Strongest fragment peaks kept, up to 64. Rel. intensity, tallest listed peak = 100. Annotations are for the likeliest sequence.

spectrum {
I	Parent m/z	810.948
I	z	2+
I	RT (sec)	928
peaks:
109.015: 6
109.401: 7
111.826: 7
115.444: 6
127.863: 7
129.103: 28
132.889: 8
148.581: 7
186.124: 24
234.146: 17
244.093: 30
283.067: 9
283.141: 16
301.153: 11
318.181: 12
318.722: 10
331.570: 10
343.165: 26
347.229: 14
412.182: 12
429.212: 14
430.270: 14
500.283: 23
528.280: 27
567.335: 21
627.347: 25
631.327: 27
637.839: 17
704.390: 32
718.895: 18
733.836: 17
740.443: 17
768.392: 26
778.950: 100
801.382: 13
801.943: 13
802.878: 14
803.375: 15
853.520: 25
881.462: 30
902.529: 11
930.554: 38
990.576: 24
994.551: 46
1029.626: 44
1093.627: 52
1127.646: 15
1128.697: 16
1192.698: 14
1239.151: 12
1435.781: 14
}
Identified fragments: 234.15 y2+ +SK | 347.23 y3+ +L | 631.33 y5+ +HM[+15.9949] | 768.39 y6+ +H | 881.46 y7+ +L | 994.55 y8+ +I | 1093.63 y9+ +V | 1192.70 y10+ +V | 1435.78 y12+ +DQ | 186.12 b2+ +GK | 301.15 b3+ +D | 429.21 b4+ +Q | 528.28 b5+ +V | 627.35 b6+ +V | 740.44 b7+ +I | 853.52 b8+ +L | 990.58 b9+ +H | 1127.65 b10+ +H | 637.84 b11++ +M[+15.9949] | 129.10 y1-H2O+ | 430.27 y4-CH4SO+ | 704.39 y6-CH4SO+ | 930.55 y8-CH4SO+ | 1029.63 y9-CH4SO+ | 1128.70 y10-CH4SO+ | 283.14 b3-H2O+ | 412.18 b4-NH3+ | 500.28 a5+ | 778.95 precursor-CH4SO++ | 801.94 precursor-H2O++ | 244.09 int(DQ) | 343.17 int(DQV)
First choice: GKDQVVILHHM[+15.9949]LSK
Estimated probability: 0.99
Mods: oxidation on M11
Elemental formula: C71H121N21O20S
Bonds covered: 11 of 13
Protein match: RNA cytidine acetyltransferase (NAT10, Q9H0A0)
Location: 33-46
Taxon: Homo sapiens
Order taken from the database: G1-K2, S13-K14

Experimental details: Derived from Homo sapiens. The sample: strain: HepG2; material: cell lysate; extract: biotinylated RNA probe streptavidin pull-down; fraction: gel band 03. Cleaved with trypsin. The spectra were recorded on Orbitrap Fusion Lumos.